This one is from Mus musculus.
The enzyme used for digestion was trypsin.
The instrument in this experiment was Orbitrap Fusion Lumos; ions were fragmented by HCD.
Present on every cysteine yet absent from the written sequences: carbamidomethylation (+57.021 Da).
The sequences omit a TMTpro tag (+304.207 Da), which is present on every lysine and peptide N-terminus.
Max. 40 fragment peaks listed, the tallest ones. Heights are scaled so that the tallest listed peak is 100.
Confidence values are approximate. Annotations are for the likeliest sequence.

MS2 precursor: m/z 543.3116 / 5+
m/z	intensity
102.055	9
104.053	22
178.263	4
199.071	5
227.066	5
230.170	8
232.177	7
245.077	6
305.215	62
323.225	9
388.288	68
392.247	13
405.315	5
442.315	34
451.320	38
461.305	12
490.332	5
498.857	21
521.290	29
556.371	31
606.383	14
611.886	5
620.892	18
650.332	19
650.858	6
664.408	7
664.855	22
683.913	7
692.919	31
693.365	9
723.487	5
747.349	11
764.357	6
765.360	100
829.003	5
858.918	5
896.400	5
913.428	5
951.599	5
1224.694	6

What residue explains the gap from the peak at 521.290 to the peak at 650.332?
The residue matching the gap of 129.042 is glutamate (E), residue mass 129.043.

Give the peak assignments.
y1 451.320, y2 2+ 442.315, y3 2+ 498.857, y4 2+ 556.371, y5 2+ 620.892, y6 2+ 664.408, y7 2+ 692.919, y8 3+ 606.383, b1 392.247, b2 521.290, b3 650.332, b4 765.360, b5 896.400, b6 2+ 664.855, b7 2+ 693.365, b10 2+ 858.918, y5-H2O 2+ 611.886, y7-H2O 2+ 683.913, b4-H2O 747.349, int(ED-H2O) 227.066, int(ED) 245.077, int(KG) 490.332, E immonium 102.055, M immonium 104.053, cleaved tag 305.215

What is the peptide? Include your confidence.
SEEDMKGSEDLKK
Posterior probability: 99%

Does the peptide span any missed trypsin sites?
2, namely after K6 and K12.

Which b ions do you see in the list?
b1, b2, b3, b4, b5, b6, b7 and b10.

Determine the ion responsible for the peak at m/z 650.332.
Peak m/z 650.332 -> b3: the first 3 residues (SEE), charge 1+.